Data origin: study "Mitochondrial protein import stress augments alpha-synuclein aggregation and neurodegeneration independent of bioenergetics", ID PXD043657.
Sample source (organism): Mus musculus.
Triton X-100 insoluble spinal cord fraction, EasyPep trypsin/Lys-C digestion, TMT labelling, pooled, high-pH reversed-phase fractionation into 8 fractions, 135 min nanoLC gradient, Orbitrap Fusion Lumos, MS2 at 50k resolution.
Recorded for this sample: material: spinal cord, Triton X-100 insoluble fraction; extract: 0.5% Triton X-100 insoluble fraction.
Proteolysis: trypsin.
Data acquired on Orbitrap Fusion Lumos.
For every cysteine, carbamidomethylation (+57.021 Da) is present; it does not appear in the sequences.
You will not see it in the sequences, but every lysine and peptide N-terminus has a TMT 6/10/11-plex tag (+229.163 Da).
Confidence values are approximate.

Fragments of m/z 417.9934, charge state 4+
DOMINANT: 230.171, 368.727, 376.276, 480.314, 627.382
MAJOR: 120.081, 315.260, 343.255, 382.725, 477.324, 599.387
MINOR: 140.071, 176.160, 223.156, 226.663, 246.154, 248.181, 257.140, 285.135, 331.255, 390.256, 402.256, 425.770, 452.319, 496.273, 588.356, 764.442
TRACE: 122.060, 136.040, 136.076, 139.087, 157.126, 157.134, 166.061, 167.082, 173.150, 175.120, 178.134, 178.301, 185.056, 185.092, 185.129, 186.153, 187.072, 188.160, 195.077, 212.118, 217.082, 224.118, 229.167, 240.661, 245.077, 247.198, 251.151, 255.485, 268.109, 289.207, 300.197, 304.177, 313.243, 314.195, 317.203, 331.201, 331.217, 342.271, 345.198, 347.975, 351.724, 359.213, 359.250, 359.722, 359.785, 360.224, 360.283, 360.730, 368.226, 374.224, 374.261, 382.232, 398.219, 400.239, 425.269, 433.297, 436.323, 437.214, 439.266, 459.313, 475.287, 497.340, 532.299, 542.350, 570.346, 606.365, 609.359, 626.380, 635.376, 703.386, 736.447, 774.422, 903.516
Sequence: IHFHIADETK (confidence 99%)
Mods: only the fixed ones; Calculated mass: 1667.9401 Da; Error: +2.6 ppm; Share of listed intensity explained: 68%; Bonds covered: 8 of 9; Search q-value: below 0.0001; From protein: Ubiquitin carboxyl-terminal hydrolase 54 (Usp54, Q8BL06); Residues: 132-141; Neutral mass: 1667.944 Da
Peak labels:
y1	376.276
y2	477.324
y3	606.365
b1	343.255
b2	480.314
b2^2	240.661
b3	627.382
b3^2	314.195
b4	764.442
b4^2	382.725
b4^3	255.485
b5^2	439.266
b7^2	532.299
b8^3	398.219
y1-17	359.250
y2-18	459.313
y3-18	588.356
y4-18	703.386
y5-18	774.422
a1	315.260
a2	452.319
a3	599.387
a4	736.447
int(IA-28)	157.134
int(IA)	185.129
int(AD)	187.072
int(DE-28)	217.082
int(HI-28)	223.156
int(DE)	245.077
int(HI)	251.151
int(HF-28)	257.140
int(HF)	285.135
int(HIAD)	437.214
imm. F	120.081
intact tag	230.171